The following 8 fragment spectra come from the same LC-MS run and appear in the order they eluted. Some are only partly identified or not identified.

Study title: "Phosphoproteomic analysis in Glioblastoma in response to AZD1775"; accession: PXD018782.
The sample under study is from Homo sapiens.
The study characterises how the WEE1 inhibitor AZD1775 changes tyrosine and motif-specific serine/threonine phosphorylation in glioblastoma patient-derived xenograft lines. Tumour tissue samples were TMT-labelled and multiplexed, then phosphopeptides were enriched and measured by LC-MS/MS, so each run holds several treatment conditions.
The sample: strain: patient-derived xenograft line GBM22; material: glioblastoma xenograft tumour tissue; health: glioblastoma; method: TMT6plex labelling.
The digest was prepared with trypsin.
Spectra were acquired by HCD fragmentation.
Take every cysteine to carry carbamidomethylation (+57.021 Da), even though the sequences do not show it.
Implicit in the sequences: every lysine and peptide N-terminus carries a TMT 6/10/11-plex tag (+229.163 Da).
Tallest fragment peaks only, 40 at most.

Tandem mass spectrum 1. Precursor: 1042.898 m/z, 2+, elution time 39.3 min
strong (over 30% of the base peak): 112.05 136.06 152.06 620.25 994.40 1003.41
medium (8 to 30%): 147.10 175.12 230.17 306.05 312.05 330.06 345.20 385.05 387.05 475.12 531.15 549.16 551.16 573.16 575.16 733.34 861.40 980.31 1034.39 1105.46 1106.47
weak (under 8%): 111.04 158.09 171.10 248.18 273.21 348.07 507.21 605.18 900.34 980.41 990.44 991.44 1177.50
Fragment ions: 175.12: y1; 980.31: y7; 345.20: b1; 620.25: b3; 733.34: b4; 861.40: b5; 990.44: b6; 1105.46: b7; 158.09: y1-NH3; 230.17: whole tag; 991.44: b6 13C; 1106.47: b7 13C
Top candidate: DCDLQEDACY(+79.97)NCGR - 90%
Modified residues: phosphorylation on Y10
Formula: C75[13C]4H123N23[15N]O34PS3
Intensity explained: 28%
Taxon: Homo sapiens

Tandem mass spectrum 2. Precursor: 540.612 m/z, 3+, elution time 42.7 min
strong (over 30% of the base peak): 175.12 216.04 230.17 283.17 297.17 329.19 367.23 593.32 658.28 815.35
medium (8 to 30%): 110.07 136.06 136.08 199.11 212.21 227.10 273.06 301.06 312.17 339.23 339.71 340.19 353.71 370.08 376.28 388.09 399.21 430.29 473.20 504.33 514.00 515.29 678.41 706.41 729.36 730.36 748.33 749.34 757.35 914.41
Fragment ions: 175.12: y1; 329.19: y3; 515.29: y5; 815.35: y7; 914.41: y8; 367.23: b1; 593.32: b3; 297.17: b3^2+; 706.41: b4; 353.71: b4^2+; 312.17: y3-NH3; 339.23: a1; 678.41: a4; 199.11: internal PE-CO; 227.10: internal PE; 273.06: internal GY(+79.97)-CO; 301.06: internal GY(+79.97); 340.19: internal PEI; 370.08: internal GY(+79.97)S-H2O; 388.09: internal GY(+79.97)S; 110.07: Imm-H; 136.08: Imm-Y; 216.04: Imm-Y(ph); 230.17: whole tag
Top candidate: HPEIVGY(+79.97)SVPGR - 99%
Modified residues: phosphorylation on Y7
Formula: C67[13C]4H112N18[15N]O22P
Intensity explained: 72%
Taxon: Homo sapiens

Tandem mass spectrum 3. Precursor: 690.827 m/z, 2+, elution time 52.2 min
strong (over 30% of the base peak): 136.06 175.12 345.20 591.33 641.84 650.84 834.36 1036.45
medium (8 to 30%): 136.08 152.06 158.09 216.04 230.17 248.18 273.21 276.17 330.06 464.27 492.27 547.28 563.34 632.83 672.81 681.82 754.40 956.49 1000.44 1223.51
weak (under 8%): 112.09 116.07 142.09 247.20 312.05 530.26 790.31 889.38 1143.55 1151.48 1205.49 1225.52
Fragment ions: 175.12: y1; 276.17: y2; 547.28: y5; 790.31: y6; 889.38: y7; 1036.45: y8; 345.20: b1; 492.27: b2; 591.33: b3; 834.36: b4; 158.09: y1-NH3; 530.26: y5-NH3; 1000.44: b6-H2O; 464.27: a2; 563.34: a3; 641.84: precursor-H3PO4^2+; 681.82: precursor-H2O^2+; 112.09: Imm-R-NH3; 136.08: Imm-Y; 216.04: Imm-Y(ph); 230.17: whole tag
Top candidate: DFVY(+79.97)PSSTR - 99%
Modified residues: phosphorylation on Y4
Formula: C56[13C]4H91N13[15N]O21P
Intensity explained: 55%
Taxon: Homo sapiens

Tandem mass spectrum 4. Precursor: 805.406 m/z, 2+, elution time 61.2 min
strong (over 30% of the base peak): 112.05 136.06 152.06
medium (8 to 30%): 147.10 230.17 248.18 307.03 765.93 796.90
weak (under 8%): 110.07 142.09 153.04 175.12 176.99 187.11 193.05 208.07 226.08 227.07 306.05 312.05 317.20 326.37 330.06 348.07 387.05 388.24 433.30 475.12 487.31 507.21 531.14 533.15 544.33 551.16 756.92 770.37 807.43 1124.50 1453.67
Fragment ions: 433.30: y2; 317.20: b1; 388.24: b2; 487.31: b3; 544.33: b4; 796.90: precursor-NH3^2+; 230.17: whole tag
Top candidate: SAVGFDY(+79.97)QGK - 90%
Modified residues: phosphorylation on Y7
Formula: C64[13C]8H111N14[15N]2O23P
Intensity explained: 14%
Taxon: Homo sapiens

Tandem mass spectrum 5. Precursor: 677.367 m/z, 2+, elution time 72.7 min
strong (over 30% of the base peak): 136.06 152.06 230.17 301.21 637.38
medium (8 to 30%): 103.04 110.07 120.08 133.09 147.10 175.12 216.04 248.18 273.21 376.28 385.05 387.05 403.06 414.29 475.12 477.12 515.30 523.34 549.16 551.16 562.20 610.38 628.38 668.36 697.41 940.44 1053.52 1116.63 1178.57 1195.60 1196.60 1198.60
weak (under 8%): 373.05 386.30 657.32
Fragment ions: 376.28: y1; 523.34: y2; 610.38: y3; 697.41: y4; 940.44: y5; 1053.52: y6; 301.21: b1; 414.29: b2; 657.32: b3; 273.21: a1; 386.30: a2; 628.38: precursor-H3PO4^2+; 668.36: precursor-H2O^2+; 120.08: Imm-F; 216.04: Imm-Y(ph); 230.17: whole tag
Top candidate: AIY(+79.97)SSFK - 99%
Modified residues: phosphorylation on Y3
Formula: C55[13C]8H99N10[15N]2O18P
Intensity explained: 41%
Taxon: Homo sapiens

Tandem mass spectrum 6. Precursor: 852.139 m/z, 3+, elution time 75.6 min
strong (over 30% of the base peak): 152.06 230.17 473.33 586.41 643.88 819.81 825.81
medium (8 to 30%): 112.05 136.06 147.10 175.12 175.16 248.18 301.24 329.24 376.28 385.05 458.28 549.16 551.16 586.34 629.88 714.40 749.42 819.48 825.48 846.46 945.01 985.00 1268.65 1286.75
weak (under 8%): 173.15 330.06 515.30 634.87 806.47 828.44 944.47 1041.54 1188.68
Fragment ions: 376.28: y1; 473.33: y2; 586.41: y3; 944.47: y5; 1268.65: y8; 329.24: b1; 458.28: b2; 586.34: b3; 714.40: b4; 828.44: b5; 1286.75: b7; 643.88: b7^2+; 749.42: b9^2+; 985.00: b12^2+; 1041.54: b13^2+; 634.87: b7-H2O^2+; 301.24: a1; 819.48: precursor-H3PO4^3+; 846.46: precursor-NH3^3+; 230.17: whole tag; 819.81: precursor-H3PO4^3+ 13C
Top candidate: VEQQNTKPNIY(+79.97)DIPK - 99%
Modified residues: phosphorylation on Y11
Formula: C103[13C]12H188N24[15N]3O35P
Intensity explained: 62%
Taxon: Homo sapiens

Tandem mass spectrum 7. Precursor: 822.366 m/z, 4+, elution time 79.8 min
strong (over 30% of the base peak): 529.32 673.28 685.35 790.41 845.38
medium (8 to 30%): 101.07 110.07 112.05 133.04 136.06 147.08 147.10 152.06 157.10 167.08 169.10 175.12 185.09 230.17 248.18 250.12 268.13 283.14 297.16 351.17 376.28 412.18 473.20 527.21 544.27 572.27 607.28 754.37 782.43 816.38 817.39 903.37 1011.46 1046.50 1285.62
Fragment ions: 147.08: y2; 673.28: y7; 473.20: b1; 572.27: b2; 685.35: b3; 845.38: b4; 1011.46: b6-H3PO4; 544.27: a2; 817.39: a4; 283.14: internal PGQ; 297.16: internal PAQ; 412.18: internal QPAD; 527.21: internal PGQED; 101.07: Imm-Q; 133.04: Imm-C(cam); 230.17: whole tag
Top candidate: Y(+79.97)VLCPS(+79.97)TTPSPAQPADRGSPAAPGQEDGA - 35% or Y(+79.97)VLCPSTT(+79.97)PSPAQPADRGSPAAPGQEDGA - 30% or Y(+79.97)VLCPST(+79.97)TPSPAQPADRGSPAAPGQEDGA - 15%

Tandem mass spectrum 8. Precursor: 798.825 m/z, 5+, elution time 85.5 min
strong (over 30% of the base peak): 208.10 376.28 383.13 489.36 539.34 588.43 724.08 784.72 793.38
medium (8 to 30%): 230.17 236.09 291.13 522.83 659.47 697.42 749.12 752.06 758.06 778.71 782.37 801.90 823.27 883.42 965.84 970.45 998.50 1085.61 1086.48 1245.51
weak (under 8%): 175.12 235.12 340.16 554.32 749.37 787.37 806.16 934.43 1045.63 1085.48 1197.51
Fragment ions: 376.28: y1; 489.36: y2; 588.43: y3; 659.47: y4; 522.83: b5^2+; 1085.61: b12^2+; 724.08: b12^3+; 340.16: internal PNQ; 823.27: internal PHTY(+79.97)ED; 230.17: whole tag
Top candidate: SEQLKPLKTY(+79.97)VDPHTY(+79.97)EDPNQAVLK - 80%